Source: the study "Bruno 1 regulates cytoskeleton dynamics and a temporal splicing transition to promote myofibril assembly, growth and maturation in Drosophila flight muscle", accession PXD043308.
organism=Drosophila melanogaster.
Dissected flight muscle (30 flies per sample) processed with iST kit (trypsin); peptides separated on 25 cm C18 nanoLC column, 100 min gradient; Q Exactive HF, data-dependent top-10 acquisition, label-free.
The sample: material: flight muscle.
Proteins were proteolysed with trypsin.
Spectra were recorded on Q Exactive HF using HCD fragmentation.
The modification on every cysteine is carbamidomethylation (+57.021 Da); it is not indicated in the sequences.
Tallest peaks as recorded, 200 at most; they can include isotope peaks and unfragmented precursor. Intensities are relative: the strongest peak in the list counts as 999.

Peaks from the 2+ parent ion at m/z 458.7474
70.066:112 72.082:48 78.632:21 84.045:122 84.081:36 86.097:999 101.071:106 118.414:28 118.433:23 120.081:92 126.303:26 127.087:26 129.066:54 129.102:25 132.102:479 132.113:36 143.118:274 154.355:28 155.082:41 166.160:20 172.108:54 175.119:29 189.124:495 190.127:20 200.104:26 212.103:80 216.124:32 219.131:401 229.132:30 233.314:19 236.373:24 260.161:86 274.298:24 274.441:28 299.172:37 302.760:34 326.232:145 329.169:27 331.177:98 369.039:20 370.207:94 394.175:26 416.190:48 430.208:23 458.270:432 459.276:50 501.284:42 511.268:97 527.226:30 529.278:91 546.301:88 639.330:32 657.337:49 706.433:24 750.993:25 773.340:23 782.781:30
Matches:
* GPGFGLQAGL (99%)
Modified residues: none
Calculated mass: 915.4814 Da
Intensity explained: 60%
Backbone bonds with an ion: 7 of 9
Species: Drosophila melanogaster
Explained peaks: 86.097 -> immonium L/I | 189.124 -> y2+ | 132.102 -> y1+ | 84.045 -> immonium Q-NH3 | 70.066 -> immonium P | 101.071 -> immonium Q | 511.268 -> b6-H2O+ | 370.207 -> y4-H2O+ | 120.081 -> immonium F | 529.278 -> b6+ | 260.161 -> y3+ | 212.103 -> b3+ | 129.066 -> int. AG | 172.108 -> int. QA-CO | 657.337 -> b7+ | 416.190 -> b5+ | 501.284 -> a6+ | 155.082 -> b2+ | 299.172 -> int. GLQ | 639.330 -> b7-H2O+ | 127.087 -> a2+ | 200.104 -> int. QA | 190.127 -> y2+ iso1